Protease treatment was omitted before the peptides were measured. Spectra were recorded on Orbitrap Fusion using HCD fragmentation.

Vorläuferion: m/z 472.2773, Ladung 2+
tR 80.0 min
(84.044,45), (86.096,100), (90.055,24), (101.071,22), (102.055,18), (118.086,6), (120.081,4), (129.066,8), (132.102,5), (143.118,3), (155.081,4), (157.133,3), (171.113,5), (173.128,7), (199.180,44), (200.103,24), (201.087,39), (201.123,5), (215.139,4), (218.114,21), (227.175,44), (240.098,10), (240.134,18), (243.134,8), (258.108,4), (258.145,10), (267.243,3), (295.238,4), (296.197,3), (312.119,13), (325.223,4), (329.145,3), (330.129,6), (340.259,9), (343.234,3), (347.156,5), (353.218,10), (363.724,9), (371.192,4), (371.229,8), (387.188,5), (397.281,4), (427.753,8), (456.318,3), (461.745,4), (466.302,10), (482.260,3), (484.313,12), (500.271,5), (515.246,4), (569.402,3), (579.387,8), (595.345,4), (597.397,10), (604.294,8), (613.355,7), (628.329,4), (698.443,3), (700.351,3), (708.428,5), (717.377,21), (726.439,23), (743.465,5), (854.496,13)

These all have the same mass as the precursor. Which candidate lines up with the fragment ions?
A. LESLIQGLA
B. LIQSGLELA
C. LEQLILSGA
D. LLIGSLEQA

The answer is D, LLIGSLEQA.

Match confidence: near certain
Ion assignments:
mz,ion
84.04,Imm-E-H2O
86.10,Imm-L/I
90.06,y1
101.07,Imm-Q
102.06,Imm-E
143.12,internal IG-CO
171.11,internal IG
173.13,internal SL-CO
199.18,a2
200.10,y2-H2O
201.09,y2-NH3
201.12,internal SL
215.14,internal LE-CO
218.11,y2
227.18,b2
240.10,internal EQ-H2O
240.13,internal IGS-H2O
243.13,internal LE
258.11,internal EQ
258.15,internal IGS
329.15,y3-H2O
330.13,y3-NH3
340.26,b3
347.16,y3
371.19,internal LEQ
371.23,internal LIGS
387.19,internal GSLE
397.28,b4
456.32,a5
466.30,b5-H2O
484.31,b5
569.40,a6
579.39,b6-H2O
597.40,b6
604.29,y6
698.44,a7
700.35,y7-NH3
708.43,b7-H2O
717.38,y7
726.44,b7
854.50,b8